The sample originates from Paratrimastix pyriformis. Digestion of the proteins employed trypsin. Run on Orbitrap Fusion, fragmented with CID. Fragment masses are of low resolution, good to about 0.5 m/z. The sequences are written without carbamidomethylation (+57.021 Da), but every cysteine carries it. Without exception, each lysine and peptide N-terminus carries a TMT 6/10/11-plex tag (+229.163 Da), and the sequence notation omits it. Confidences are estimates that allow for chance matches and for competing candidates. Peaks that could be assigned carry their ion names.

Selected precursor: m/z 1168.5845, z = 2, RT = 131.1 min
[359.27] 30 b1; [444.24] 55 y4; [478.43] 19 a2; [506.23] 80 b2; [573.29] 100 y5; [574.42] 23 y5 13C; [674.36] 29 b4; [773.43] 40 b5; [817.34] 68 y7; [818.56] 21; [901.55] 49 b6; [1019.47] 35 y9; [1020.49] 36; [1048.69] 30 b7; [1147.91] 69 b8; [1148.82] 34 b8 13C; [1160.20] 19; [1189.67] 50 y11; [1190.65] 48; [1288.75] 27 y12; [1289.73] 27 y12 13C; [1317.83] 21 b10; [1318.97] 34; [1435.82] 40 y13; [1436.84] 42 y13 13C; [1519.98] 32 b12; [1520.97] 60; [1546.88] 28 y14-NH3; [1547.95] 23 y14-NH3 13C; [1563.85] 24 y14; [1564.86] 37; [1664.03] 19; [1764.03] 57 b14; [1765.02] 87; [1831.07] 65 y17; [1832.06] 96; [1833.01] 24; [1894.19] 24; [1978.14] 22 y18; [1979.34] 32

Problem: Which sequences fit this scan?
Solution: EFPAVQFVGISDEDEPTAR, probability 99%

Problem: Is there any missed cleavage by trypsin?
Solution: Zero missed sites.

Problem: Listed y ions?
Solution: y4, y5, y7, y9, y11, y12, y13, y14, y17 and y18.

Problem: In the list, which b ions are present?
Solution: b1, b2, b4, b5, b6, b7, b8, b10, b12 and b14.

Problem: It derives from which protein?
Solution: Thiol-disulfide oxidoreductase ResA (PAPYR_6216, A0ABQ8UIR7), residues 173 to 191.